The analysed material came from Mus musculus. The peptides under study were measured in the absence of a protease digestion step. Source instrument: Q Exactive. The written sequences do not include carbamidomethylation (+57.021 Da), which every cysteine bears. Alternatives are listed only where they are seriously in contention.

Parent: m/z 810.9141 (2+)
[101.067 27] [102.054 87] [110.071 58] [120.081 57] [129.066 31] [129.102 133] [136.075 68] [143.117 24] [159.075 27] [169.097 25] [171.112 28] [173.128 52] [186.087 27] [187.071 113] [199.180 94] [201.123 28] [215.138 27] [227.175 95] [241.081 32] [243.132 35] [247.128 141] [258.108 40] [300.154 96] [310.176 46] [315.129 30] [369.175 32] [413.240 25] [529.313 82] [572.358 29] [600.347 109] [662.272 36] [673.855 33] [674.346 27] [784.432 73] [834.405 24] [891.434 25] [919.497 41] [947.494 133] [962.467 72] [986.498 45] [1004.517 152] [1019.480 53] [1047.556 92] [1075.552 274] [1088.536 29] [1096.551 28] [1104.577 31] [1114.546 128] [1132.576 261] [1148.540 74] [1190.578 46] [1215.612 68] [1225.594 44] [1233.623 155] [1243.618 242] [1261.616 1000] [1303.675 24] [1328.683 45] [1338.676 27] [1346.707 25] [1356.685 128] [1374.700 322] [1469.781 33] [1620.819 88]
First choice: LGTTRAPSYGAGELLD (prob. 99%)
Theoretical neutral mass: 1619.8155 Da
Precursor error: -1.1 ppm
Share of listed intensity explained: 77%
Cleavages seen: 10 of 15
Order taken from the database: L1-G2, T3-R5, P7-S8, L15-D16
Marked peaks: 102.05 (imm(E)) | 129.07 (internal-GA) | 136.08 (imm(Y)) | 143.12 (a2+) | 159.08 (internal-GT) | 169.10 (internal-AP) | 171.11 (b2+) | 186.09 (internal-GAG) | 187.07 (internal-GE) | 199.18 (internal-LL-CO) | 215.14 (internal-EL-CO) | 227.18 (internal-LL) | 243.13 (internal-EL) | 247.13 (y2+) | 258.11 (internal-AGE) | 300.15 (internal-GEL) | 315.13 (internal-GAGE) | 413.24 (internal-GELL) | 529.31 (b5+) | 600.35 (b6+) | 784.43 (b8+) | 919.50 (a9+) | 947.49 (b9+) | 986.50 (b10-H2O+) | 1004.52 (b10+) | 1047.56 (a11+) | 1075.55 (b11+) | 1104.58 (a12+) | 1132.58 (b12+) | 1233.62 (a13+) | 1243.62 (b13-H2O+) | 1261.62 (b13+) | 1346.71 (a14+) | 1356.69 (b14-H2O+) | 1374.70 (b14+) | 1469.78 (b15-H2O+) | 1620.82 (prec+)